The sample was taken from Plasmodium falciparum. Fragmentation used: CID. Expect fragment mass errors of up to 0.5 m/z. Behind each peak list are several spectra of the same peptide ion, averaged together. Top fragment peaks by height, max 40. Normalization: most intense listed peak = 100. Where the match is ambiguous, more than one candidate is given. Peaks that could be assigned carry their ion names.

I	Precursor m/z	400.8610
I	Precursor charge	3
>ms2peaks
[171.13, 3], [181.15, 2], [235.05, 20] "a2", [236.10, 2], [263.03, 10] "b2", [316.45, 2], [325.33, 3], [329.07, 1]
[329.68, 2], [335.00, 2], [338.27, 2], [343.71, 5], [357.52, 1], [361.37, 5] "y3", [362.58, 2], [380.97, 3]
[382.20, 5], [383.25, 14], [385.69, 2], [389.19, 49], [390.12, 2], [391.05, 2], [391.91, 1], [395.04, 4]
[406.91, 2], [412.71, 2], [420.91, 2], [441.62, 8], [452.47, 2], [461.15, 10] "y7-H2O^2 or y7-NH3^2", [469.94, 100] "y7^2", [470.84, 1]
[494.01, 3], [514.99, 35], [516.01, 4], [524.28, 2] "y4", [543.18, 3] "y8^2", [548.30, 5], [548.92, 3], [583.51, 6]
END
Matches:
1) DFNHYYTLK: 0.99
Explained intensity: 45%; Bonds covered: 4 of 8; Organism: Plasmodium falciparum; Stretches of unproven order: N3-Y5, T7-K9